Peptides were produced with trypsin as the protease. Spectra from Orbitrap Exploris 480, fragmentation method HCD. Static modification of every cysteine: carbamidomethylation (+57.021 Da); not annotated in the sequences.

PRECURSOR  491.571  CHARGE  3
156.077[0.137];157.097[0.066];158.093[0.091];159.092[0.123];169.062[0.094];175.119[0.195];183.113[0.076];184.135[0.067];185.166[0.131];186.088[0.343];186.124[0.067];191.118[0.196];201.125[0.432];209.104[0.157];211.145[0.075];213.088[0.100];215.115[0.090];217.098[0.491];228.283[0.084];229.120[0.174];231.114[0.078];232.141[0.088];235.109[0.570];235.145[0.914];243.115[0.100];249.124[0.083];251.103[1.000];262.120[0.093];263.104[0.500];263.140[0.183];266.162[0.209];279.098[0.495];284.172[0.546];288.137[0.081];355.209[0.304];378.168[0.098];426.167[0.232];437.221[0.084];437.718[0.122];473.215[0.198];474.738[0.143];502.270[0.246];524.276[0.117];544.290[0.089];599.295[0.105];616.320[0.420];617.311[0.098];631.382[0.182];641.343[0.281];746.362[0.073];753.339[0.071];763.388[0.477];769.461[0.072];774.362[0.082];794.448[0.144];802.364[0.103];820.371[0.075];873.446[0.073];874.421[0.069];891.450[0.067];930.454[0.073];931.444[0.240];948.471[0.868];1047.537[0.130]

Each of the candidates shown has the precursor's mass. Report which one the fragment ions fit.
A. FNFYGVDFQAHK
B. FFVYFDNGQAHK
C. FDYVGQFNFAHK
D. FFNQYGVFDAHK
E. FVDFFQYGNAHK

Option C: FDYVGQFNFAHK. Looking at matched b and y ions, we get 3 for A, 2 for B, 11 for C, 3 for D and 2 for E.

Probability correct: 99%
Fragment assignments: 284.172 -> y2, 355.209 -> y3, 616.320 -> y5, 763.388 -> y6, 891.450 -> y7, 948.471 -> y8, 474.738 -> y8^2, 1047.537 -> y9, 524.276 -> y9^2, 263.104 -> b2, 426.167 -> b3, 266.162 -> y2-H2O, 599.295 -> y5-NH3, 746.362 -> y6-NH3, 874.421 -> y7-NH3, 437.718 -> y7-NH3^2, 931.444 -> y8-NH3, 235.109 -> a2, 378.168 -> internal-DYV